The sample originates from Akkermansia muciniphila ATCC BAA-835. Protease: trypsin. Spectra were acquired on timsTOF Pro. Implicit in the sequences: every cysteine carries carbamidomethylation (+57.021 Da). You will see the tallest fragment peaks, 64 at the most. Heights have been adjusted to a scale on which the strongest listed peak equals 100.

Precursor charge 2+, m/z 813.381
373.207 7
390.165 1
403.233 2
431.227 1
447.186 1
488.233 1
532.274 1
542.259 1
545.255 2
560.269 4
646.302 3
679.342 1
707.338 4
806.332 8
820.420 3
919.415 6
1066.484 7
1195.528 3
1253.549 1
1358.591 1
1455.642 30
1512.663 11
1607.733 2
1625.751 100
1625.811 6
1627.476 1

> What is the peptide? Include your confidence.
LGPYEFICTGDPEK
Probability correct: 99%

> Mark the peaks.
1625.751  precursor
1455.642  y12
1512.663  y13
806.332  y7
1066.484  y9
373.207  y3
919.415  y8
560.269  b5
707.338  b6
1195.528  y10
820.420  b7
646.302  y6
403.233  a4
545.255  y5
532.274  a5
1253.549  b11
390.165  int. PYE
447.186  int. GPYE
542.259  b5-H2O
431.227  b4
679.342  a6
488.233  y4
1358.591  y11

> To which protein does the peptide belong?
Glutamate decarboxylase (Amuc_0372, B2UN99), residues 358 to 371.

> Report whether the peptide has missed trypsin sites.
Zero missed sites.

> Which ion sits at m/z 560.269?
That peak, m/z 560.269, is b5: the first 5 residues (LGPYE), charge 1+.